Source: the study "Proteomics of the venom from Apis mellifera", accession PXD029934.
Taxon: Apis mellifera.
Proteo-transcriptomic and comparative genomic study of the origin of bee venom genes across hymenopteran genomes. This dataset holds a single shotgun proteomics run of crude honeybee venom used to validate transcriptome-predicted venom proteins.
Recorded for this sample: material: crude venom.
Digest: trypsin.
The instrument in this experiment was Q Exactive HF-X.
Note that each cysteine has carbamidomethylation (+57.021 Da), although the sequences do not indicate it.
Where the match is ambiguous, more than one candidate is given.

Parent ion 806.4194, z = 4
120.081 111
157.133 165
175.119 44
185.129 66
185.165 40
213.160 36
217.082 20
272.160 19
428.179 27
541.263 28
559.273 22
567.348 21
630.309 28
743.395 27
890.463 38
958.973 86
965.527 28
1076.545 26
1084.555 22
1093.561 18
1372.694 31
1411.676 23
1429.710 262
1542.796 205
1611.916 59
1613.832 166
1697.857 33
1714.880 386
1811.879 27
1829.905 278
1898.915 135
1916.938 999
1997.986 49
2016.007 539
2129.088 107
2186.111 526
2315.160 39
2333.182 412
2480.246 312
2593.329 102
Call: AISETGALFFGLVSDTALGCWNENRPLKR
Confidence in the match: very strong
Other possibilities: none
Formula: C143H224N40O43S
Calculated monoisotopic mass: 3221.6292 Da
Mass error: +6.0 ppm
Share of listed intensity explained: 97%
Bonds covered: 17 of 28
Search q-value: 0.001
Neutral mass: 3221.648 Da
Residues the ladder does not order: A1-I2, E4-G6, C20-K28
Annotated peaks: 120.08 imm(F) | 157.13 a2 | 175.12 y1 | 185.13 b2 | 185.17 int LV-CO | 213.16 int LV | 217.08 int SE | 272.16 b3 | 541.26 b6-H2O | 559.27 b6 | 630.31 b7 | 743.40 b8 | 890.46 b9 | 958.97 y16++ | 1076.55 b11-H2O | 1084.56 y19-H2O++ | 1093.56 y19++ | 1372.69 y10 | 1429.71 y11 | 1542.80 y12 | 1613.83 y13 | 1697.86 y14-NH3 | 1714.88 y14 | 1829.91 y15 | 1898.92 y16-H2O | 1916.94 y16 | 1997.99 y17-H2O | 2016.01 y17 | 2129.09 y18 | 2186.11 y19 | 2315.16 y20-H2O | 2333.18 y20 | 2480.25 y21 | 2593.33 y22